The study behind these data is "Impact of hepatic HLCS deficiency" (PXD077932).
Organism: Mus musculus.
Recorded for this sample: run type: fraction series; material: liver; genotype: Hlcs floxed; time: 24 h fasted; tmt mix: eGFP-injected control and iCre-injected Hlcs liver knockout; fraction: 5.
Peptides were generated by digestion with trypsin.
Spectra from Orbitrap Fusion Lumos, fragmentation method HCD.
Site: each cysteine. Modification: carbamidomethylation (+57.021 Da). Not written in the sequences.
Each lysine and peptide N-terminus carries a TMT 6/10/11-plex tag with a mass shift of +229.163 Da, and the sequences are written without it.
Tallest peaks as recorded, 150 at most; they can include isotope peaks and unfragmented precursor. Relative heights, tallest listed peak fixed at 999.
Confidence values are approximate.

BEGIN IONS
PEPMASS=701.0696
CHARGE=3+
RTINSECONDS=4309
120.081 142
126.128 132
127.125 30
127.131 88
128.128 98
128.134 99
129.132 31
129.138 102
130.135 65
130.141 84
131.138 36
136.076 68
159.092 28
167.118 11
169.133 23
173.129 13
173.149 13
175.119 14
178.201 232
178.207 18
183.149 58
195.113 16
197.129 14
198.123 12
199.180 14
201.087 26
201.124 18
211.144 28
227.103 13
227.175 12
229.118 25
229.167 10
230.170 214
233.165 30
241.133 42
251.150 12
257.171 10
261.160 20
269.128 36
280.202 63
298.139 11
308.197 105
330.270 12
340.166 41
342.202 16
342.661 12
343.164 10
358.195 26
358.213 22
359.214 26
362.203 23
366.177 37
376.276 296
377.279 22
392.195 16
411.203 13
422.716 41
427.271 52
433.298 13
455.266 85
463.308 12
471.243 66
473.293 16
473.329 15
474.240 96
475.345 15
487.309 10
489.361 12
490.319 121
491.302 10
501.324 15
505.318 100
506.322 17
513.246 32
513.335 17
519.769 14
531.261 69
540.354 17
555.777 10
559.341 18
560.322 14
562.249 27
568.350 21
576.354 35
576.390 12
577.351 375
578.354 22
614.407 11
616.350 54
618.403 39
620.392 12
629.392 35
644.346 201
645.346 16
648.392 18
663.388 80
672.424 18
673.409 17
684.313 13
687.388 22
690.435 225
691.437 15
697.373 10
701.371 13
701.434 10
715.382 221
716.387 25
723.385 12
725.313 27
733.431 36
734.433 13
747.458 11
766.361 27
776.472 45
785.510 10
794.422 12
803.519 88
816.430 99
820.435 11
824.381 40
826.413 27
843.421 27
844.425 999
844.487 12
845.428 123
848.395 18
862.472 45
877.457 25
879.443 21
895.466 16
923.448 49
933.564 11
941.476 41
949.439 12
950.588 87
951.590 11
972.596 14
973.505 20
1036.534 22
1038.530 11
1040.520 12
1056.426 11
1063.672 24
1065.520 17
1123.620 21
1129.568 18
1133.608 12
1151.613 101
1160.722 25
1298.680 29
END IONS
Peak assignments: [(376.276, "y1 +K"), (490.319, "y2 +N"), (577.351, "y3 +S"), (690.435, "y4 +L"), (803.519, "y5 +L"), (950.588, "y6 +F"), (1063.672, "y7 +I"), (1160.722, "y8 +P"), (629.392, "y9++ +P"), (359.214, "b1 +E"), (474.240, "b2 +N(+0.98)"), (531.261, "b3 +G"), (644.346, "b4 +I"), (715.382, "b5 +A"), (844.425, "b6 +E"), (941.476, "b7 +P"), (1038.530, "b8 +P"), (1151.613, "b9 +I"), (1298.680, "b10 +F"), (473.293, "y2-NH3"), (559.341, "y3-H2O"), (560.322, "y3-NH3"), (672.424, "y4-H2O"), (673.409, "y4-NH3"), (785.510, "y5-H2O"), (933.564, "y6-NH3"), (620.392, "y9-H2O++"), (513.246, "b3-H2O"), (697.373, "b5-H2O"), (826.413, "b6-H2O"), (1133.608, "b9-H2O"), (616.350, "a4"), (687.388, "a5"), (816.430, "a6"), (1123.620, "a9"), (167.118, "int(PP-CO)"), (173.129, "int(LS-CO)"), (183.149, "int(PI-CO)"), (195.113, "int(PP)"), (199.180, "int(LL-CO)"), (201.087, "int(AE)"), (201.124, "int(LS)"), (211.144, "int(PI)"), (227.103, "int(EP)"), (227.175, "int(LL)"), (233.165, "int(IF-CO)"), (261.160, "int(IF)"), (298.139, "int(AEP)"), (308.197, "int(PPI)"), (358.213, "int(PIF)"), (455.266, "int(PPIF)"), (568.350, "int(PPIFL)"), (120.081, "imm F"), (230.170, "cleaved tag"), (126.128, "tag reporter"), (127.125, "tag reporter"), (127.131, "tag reporter"), (128.128, "tag reporter"), (128.134, "tag reporter"), (129.132, "tag reporter"), (129.138, "tag reporter"), (130.135, "tag reporter"), (130.141, "tag reporter"), (131.138, "tag reporter"), (377.279, "y1 M+1"), (578.354, "y3 M+1"), (645.346, "b4 M+1"), (691.437, "y4 M+1"), (716.387, "b5 M+1"), (845.428, "b6 M+1"), (951.590, "y6 M+1")]
Rank 1: EN(+0.98)GIAEPPIFLLSNK
Confidence: moderate
Close rivals: EN(+0.98)GIAEPPIFLISNK [very low]
The I/L forms fit the peaks equally well.
Precursor neutral mass: 2100.187 Da